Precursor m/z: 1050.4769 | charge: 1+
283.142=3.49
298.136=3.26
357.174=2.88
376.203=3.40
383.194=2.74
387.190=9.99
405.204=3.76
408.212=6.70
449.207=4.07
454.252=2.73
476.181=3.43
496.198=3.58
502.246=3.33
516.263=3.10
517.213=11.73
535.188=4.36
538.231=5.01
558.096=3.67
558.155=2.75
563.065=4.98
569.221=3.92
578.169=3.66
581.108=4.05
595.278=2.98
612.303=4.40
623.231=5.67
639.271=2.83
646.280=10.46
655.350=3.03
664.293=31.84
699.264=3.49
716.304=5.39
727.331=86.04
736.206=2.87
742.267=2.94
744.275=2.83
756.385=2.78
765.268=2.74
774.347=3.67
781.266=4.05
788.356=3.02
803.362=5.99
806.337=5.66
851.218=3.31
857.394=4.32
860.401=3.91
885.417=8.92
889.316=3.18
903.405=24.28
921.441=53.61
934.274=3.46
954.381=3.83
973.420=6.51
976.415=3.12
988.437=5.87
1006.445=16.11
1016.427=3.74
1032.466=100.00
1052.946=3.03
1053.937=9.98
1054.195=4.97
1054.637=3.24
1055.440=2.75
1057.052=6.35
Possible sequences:
#1 ETRPAGDGTF | 99%
Modified residues: none; Mass error: -7.8 ppm; Residues the ladder does not order: T2-R3, P4-A5, G8-T9
Labelled peaks: b3 387.190 | y5 496.198 | b6-NH3 595.278 | b6 612.303 | y7-H2O 646.280 | y7 664.293 | b7 727.331 | y8-NH3 803.362 | a9 857.394 | b9 885.417 | y9-H2O 903.405 | y9 921.441 | precursor-H2O 1032.466

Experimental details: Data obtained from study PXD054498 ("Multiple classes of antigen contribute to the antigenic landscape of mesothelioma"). Taxon: Homo sapiens. Experimental condition: material: pleural effusion cells; clinical group: epithelioid malignant pleural mesothelioma; extract: HLA class I peptides (W6/32 immunoprecipitation). Proteolytic digestion was not part of the sample preparation. Source instrument: Bruker Daltonics timsTOF series.